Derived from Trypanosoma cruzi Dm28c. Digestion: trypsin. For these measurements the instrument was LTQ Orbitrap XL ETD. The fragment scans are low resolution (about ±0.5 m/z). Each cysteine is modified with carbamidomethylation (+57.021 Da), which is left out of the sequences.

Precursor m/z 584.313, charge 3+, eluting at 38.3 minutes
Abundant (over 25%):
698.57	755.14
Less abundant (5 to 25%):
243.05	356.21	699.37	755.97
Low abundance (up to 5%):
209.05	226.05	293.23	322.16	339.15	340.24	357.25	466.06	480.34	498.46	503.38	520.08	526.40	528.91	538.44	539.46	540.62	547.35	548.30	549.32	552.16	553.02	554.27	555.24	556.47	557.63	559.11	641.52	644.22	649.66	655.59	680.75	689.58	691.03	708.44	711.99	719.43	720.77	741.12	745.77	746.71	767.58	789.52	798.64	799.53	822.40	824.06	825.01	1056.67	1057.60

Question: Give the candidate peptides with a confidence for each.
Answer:
1. NQLPQNPHNTIYAIK: 0.99

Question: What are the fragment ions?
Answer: 226.05 -> b2-17, 243.05 -> b2, 356.21 -> b3, 357.25 -> b3 isotope, 466.06 -> y12^3, 528.91 -> y9^2, 698.57 -> y12^2, 755.14 -> y13^2